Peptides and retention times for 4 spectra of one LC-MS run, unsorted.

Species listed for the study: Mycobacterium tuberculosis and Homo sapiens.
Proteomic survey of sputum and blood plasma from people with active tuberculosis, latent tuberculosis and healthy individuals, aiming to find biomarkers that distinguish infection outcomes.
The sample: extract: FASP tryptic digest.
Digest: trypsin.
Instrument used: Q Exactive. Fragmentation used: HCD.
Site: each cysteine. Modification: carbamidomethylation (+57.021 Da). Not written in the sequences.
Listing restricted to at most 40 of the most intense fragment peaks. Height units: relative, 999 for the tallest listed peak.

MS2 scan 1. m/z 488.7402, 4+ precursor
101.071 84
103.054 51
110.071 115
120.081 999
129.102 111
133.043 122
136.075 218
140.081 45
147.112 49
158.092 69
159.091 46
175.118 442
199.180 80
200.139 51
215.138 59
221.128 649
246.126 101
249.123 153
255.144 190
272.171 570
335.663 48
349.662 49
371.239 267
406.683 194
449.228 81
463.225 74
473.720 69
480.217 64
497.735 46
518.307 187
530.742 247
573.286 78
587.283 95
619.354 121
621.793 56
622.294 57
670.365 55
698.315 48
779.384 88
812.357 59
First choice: TFFCRPHNICTFVPR (99%)
Fragment ions:
| m/z | ion |
|---|---|
| 120.081 | F immonium |
| 221.128 | a2 |
| 272.171 | y2 |
| 175.118 | y1 |
| 371.239 | y3 |
| 530.742 | b8^2 |
| 255.144 | y2-NH3 |
| 518.307 | y4 |
| 249.123 | b2 |
| 133.043 | C(cam) immonium |
| 619.354 | y5 |
| 110.071 | H immonium |
| 587.283 | b9^2 |
| 779.384 | y6 |
| 473.720 | b7^2 |
| 158.092 | y1-NH3 |
Retention time: 60.5 min

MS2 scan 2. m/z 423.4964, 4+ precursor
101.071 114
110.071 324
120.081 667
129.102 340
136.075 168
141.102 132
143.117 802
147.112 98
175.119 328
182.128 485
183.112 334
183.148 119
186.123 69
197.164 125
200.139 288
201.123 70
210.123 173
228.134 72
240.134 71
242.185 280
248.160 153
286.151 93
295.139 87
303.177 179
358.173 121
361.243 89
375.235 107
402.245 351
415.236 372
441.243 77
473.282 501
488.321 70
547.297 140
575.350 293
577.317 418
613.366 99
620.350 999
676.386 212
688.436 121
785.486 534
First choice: INTHPSQKPLSITVR (99%)
Fragment ions:
| m/z | ion |
|---|---|
| 785.486 | y7 |
| 175.119 | y1 |
| 110.071 | H immonium |
| 575.350 | y5 |
| 200.139 | a2 |
| 210.123 | b2-H2O |
| 688.436 | y6 |
| 101.071 | Q immonium |
| 375.235 | y3 |
| 613.366 | y11^2 |
| 441.243 | internal PSQK |
| 228.134 | b2 |
| 488.321 | y4 |
Retention time: 40.8 min

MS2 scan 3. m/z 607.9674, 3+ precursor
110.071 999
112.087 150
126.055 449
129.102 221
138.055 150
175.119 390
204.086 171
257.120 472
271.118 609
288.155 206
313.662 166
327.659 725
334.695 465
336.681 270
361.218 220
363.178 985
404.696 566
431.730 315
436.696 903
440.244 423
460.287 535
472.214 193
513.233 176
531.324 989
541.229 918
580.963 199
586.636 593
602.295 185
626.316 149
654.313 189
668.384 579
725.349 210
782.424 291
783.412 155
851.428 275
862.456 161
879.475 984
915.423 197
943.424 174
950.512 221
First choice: RSCHLAM[Oxidation]APNHAVVSR (99%)
Fragment ions:
| m/z | ion |
|---|---|
| 110.071 | H immonium |
| 531.324 | y5 |
| 363.178 | b6^2 |
| 879.475 | y8 |
| 541.229 | b4 |
| 436.696 | b7^2 |
| 327.659 | b5^2 |
| 271.118 | b4^2 |
| 586.636 | parent-CH4SO^3 |
| 668.384 | y6 |
| 460.287 | y4 |
| 334.695 | y6^2 |
| 440.244 | y8^2 |
| 175.119 | y1 |
| 431.730 | y8-NH3^2 |
| 782.424 | y7 |
| 950.512 | y9 |
| 361.218 | y3 |
| 725.349 | b6 |
| 915.423 | a8 |
| 472.214 | b8^2 |
| 654.313 | b5 |
| 602.295 | parent-NH3^3 |
| 513.233 | a4 |
| 943.424 | b8 |
| 862.456 | y8-NH3 |
| 112.087 | R-NH3 immonium |
| 626.316 | a5 |
Retention time: 35.8 min

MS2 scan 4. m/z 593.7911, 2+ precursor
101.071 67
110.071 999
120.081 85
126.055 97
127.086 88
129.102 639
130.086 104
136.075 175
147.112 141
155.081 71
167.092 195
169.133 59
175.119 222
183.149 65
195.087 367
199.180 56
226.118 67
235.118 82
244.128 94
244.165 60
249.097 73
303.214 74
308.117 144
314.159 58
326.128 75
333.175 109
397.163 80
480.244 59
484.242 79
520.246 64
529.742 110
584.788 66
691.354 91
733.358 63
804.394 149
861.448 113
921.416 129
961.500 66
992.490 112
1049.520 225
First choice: HGMAVSWDRK (99%)
Fragment ions:
| m/z | ion |
|---|---|
| 110.071 | H immonium |
| 129.102 | y1-H2O |
| 195.087 | b2 |
| 1049.520 | y9 |
| 167.092 | a2 |
| 308.117 | b3-H2O |
| 147.112 | y1 |
| 861.448 | y7 |
| 992.490 | y8 |
| 130.086 | y1-NH3 |
| 691.354 | y5 |
| 397.163 | b4 |
| 326.128 | b3 |
| 303.214 | y2 |
| 584.788 | parent-H2O^2 |
Retention time: 38.3 min